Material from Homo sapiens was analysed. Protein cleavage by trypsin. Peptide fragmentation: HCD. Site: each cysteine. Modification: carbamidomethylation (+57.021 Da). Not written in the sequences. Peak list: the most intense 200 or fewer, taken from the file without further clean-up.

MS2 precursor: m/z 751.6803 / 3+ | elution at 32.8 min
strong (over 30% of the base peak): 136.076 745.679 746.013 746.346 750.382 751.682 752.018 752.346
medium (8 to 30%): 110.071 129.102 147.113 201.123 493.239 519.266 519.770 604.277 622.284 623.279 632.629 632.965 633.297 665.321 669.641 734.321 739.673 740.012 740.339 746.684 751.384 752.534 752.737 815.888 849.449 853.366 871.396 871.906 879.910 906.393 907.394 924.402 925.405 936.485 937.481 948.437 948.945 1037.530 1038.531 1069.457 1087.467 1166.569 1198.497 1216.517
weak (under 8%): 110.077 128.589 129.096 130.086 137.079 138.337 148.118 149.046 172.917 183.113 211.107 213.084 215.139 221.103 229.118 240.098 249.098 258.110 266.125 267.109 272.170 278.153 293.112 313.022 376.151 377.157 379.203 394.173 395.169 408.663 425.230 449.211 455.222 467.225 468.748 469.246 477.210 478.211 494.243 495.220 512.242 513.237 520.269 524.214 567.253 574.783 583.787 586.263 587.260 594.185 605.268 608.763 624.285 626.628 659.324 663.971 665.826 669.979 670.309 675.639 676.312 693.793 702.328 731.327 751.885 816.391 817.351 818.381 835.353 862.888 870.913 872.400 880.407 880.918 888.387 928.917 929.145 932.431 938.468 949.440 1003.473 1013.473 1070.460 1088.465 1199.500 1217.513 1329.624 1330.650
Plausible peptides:
#1 EVEHQETAYETSVKENTMK 0.99
Mods: none
Elemental formula: C94H149N25O37S
Calculated monoisotopic mass: 2252.0267 Da
Intensity explained: 77%
Protein: Disrupted in schizophrenia 1 protein (DISC1, Q9NRI5)
Residues: 652-670
Precursor neutral mass: 2252.019 Da
Order not fixed by the main ion series: E1-V2, E6-T7, V13-K14
Peak annotations: precursor 3+ 2nd isotope = 752.346, precursor 3+ = 751.682, precursor-H2O 3+ isotope = 746.013, precursor 3+ isotope = 752.018, precursor-H2O 3+ = 745.679, precursor-H2O 3+ 2nd isotope = 746.346, immonium Y = 136.076, b8 = 924.402, y8 = 936.485, b8-H2O = 906.393, y9 = 1037.530, y1-H2O = 129.102, y5 = 622.284, y1 = 147.113, y9 2+ = 519.266, b5 = 623.279, precursor-H2O 3+ 3rd isotope = 746.684, a2 = 201.123, b8 isotope = 925.405, b9 = 1087.467, y15-NH3 2+ = 871.396, y16 3+ = 632.629, y9 2+ isotope = 519.770, y7 = 849.449, b8-H2O isotope = 907.394, y4 = 493.239, y14 2+ = 815.888, y16 2+ = 948.437, y8 isotope = 937.481, y15 2+ = 879.910, immonium H = 110.071, y16 3+ 2nd isotope = 633.297, y9 isotope = 1038.531, y10 = 1166.569, b10 = 1216.517, y11 2+ = 665.321, b6-H2O = 734.321, y16 3+ isotope = 632.965, y5-H2O = 604.277, y16 2+ isotope = 948.945, b10-H2O = 1198.497, b7 = 853.366, b9-H2O = 1069.457, y1-NH3 = 130.086, y16 2+ 2nd isotope = 949.440, y15 2+ isotope = 880.407, b4-H2O = 477.210, y2 = 278.153, b9-H2O isotope = 1070.460, int YE = 293.112, b5-H2O = 605.268, b9 isotope = 1088.465, y8 2+ = 468.748, y11 = 1329.624, b2-H2O = 211.107, y15-H2O 2+ = 870.913, b5 isotope = 624.285, int EH = 267.109, y14 2+ isotope = 816.391, y9 2+ 2nd isotope = 520.269, b10 isotope = 1217.513, b10 2+ = 608.763, b2 = 229.118, b7-H2O = 835.353, y11 2+ isotope = 665.826, int EH-H2O = 249.098, b16-H2O 2+ = 928.917, b4 = 495.220, b12-H2O 2+ = 693.793, b4-H2O isotope = 478.211, y10 2+ = 583.787, b10-H2O isotope = 1199.500, int QE-H2O = 240.098, a4 = 467.225, y10-H2O 2+ = 574.783, y7 2+ = 425.230, y4 isotope = 494.243, int EHQ = 395.169, int EHQ-H2O = 377.157, y3 = 379.203, y8 2+ isotope = 469.246, int HQ = 266.125, int QE = 258.110, y1 isotope = 148.118, immonium Y isotope = 137.079